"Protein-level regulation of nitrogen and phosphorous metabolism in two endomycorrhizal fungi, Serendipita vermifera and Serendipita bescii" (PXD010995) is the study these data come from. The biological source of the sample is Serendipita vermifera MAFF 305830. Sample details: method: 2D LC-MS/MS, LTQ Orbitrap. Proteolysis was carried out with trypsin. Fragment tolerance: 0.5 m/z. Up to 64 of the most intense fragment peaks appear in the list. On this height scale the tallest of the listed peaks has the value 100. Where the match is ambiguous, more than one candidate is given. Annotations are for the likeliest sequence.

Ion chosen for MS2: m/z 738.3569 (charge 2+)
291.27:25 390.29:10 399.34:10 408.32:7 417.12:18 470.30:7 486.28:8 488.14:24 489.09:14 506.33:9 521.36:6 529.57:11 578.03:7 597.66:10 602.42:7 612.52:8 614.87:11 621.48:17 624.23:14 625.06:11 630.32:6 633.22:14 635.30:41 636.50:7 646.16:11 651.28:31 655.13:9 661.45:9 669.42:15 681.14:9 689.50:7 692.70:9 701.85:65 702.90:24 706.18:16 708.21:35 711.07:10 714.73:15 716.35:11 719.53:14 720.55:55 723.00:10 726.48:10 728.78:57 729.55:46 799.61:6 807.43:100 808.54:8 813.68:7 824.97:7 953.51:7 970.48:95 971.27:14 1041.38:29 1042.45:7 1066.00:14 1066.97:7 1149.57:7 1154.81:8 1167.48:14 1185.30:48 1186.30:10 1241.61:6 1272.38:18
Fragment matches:
- y3, 291.27
- y4, 390.29
- y7, 635.30
- y9, 807.43
- y10, 970.48
- y11, 1041.38
- y11²⁺, 521.36
- y12, 1154.81
- y13, 1241.61
- y13²⁺, 621.48
- b5, 506.33
- b6, 669.42
- b7, 726.48
- b12, 1185.30
- b13, 1272.38
- y10-NH3, 953.51
- y13-H2O²⁺, 612.52
- b4-H2O, 417.12
- b5-H2O, 488.14
- b6-H2O, 651.28
- b7-H2O, 708.21
- b12-H2O, 1167.48
- y9 iso1, 808.54
- y11 iso1, 1042.45
- b12 iso1, 1186.30
Ranked matches:
* SFSLAYGDGSTVSGK, 0.99
Modifications: none; Share of listed intensity explained: 51%; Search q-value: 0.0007; Protein's organism: Serendipita vermifera